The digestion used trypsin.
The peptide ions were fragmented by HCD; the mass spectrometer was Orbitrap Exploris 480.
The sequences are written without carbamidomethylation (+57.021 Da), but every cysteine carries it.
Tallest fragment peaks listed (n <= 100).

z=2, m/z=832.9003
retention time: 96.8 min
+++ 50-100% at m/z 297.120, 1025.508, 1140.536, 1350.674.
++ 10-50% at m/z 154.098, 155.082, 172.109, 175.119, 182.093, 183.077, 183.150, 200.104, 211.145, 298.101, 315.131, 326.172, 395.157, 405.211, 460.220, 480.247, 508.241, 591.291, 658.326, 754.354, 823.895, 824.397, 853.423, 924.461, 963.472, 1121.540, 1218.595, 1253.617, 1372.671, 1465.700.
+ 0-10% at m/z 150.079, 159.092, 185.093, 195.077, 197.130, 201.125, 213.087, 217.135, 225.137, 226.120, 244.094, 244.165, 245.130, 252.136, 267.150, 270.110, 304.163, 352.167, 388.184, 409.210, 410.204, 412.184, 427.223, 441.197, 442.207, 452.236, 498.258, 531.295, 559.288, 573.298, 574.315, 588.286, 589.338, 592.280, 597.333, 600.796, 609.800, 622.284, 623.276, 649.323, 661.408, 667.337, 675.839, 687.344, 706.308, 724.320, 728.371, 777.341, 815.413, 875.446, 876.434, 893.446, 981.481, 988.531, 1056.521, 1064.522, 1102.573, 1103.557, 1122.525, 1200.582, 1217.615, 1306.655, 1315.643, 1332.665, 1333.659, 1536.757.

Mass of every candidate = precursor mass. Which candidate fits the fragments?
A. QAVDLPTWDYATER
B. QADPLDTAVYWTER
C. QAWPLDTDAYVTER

Which one? B, QADPLDTAVYWTER. Tally of matched b and y ions: 6 for A, 16 for B and 7 for C.

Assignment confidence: confident
Identified fragments: 175.12 = y1 +R; 304.16 = y2 +E; 405.21 = y3 +T; 591.29 = y4 +W; 754.35 = y5 +Y; 853.42 = y6 +V; 924.46 = y7 +A; 1025.51 = y8 +T; 1140.54 = y9 +D; 1253.62 = y10 +L; 1350.67 = y11 +P; 675.84 = y11++; 1465.70 = y12 +D; 200.10 = b2 +QA; 315.13 = b3 +D; 412.18 = b4 +P; 388.18 = y3-NH3; 1122.53 = y9-H2O; 1332.67 = y11-H2O; 182.09 = b2-H2O; 183.08 = b2-NH3; 297.12 = b3-H2O; 298.10 = b3-NH3; 395.16 = b4-NH3; 508.24 = b5-NH3; 622.28 = b6-H2O; 724.32 = b7-NH3; 893.45 = b9-H2O; 172.11 = a2; 823.90 = parent-H2O++; 183.15 = internal PL-CO; 185.09 = internal DP-CO; 211.15 = internal PL; 213.09 = internal DP; 326.17 = internal DPL; 427.22 = internal PLDT; 441.20 = internal DPLD; 498.26 = internal PLDTA; 159.09 = immonium W; 824.40 = parent-H2O++ 13C; 1333.66 = y11-H2O 13C